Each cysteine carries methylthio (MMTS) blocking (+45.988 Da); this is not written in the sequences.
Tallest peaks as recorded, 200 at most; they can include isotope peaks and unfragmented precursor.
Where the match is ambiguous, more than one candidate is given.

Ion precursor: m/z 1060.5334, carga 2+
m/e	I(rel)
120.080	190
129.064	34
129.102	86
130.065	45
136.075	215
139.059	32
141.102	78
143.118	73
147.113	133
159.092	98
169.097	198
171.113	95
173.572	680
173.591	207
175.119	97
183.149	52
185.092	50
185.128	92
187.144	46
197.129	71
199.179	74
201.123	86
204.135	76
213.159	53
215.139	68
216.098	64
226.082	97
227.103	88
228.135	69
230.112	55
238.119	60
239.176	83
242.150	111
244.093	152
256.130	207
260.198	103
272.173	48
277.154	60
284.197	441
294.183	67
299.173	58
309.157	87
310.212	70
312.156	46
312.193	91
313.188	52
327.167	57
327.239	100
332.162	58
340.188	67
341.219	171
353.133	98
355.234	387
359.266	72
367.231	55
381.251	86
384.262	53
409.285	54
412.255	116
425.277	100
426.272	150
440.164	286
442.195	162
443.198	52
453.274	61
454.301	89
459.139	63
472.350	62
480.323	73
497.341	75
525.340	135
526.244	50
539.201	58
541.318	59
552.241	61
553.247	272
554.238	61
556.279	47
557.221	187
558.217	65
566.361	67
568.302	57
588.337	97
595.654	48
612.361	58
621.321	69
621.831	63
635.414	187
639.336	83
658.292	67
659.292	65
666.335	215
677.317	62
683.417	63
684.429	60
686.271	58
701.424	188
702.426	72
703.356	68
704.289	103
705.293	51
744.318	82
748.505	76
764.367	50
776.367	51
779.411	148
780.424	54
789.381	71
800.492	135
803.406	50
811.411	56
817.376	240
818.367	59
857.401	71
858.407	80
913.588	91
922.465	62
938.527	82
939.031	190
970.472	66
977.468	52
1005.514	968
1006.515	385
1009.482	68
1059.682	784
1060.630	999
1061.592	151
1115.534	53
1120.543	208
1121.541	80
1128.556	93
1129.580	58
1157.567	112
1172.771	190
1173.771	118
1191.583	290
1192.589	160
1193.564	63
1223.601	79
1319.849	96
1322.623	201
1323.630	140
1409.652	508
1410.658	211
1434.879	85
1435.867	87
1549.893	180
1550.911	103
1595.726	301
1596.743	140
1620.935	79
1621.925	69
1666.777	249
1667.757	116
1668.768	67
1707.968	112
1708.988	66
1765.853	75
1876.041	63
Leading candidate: GILAVAWSMADPELLLSCGK
Assignment confidence: near certain, 99%
Competing matches: n/a
Chemical formula: C94H154N22O27S3 | Monoisotopic mass: 2119.0516 Da | Intensity explained: 35% | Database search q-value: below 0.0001 | Species: Mus musculus | Measured neutral mass: 2119.052 Da
Ions assigned:
1005.51,y9
1409.65,y13
284.20,b3
355.23,b4
1006.52,y9 iso1
1595.73,y14
1191.58,y11
440.16,y4
553.25,y5
1666.78,y15
666.34,y6
1410.66,y13 iso1
1120.54,y10
1322.62,y12
1192.59,y11 iso1
779.41,y7
1323.63,y12 iso1
1596.74,y14 iso1
525.34,b6
147.11,y1
242.15,internal-AVA
327.24,a4
159.09,imm. W
353.13,y3
171.11,b2
454.30,b5
129.10,y1-H2O
1121.54,y10 iso1
204.14,y2
497.34,a6
1765.85,y16
143.12,a2
340.19,internal-PEL
453.27,internal-PELL

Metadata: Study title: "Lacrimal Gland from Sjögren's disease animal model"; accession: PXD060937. Species sampled: Mus musculus. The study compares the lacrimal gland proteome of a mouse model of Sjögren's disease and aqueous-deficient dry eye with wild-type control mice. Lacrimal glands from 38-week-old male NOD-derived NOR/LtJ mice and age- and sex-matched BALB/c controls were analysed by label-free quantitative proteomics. Recorded for this sample: material: lacrimal gland; strain: NOR/LtJ (NOD-derived); health: Sjögren's disease model (dry eye); time: 38 weeks of age; extract: urea lysate, S-Trap tryptic digest. Peptides were generated by digestion with trypsin. The measurements used Orbitrap Fusion ETD as the mass spectrometer and HCD for fragmentation.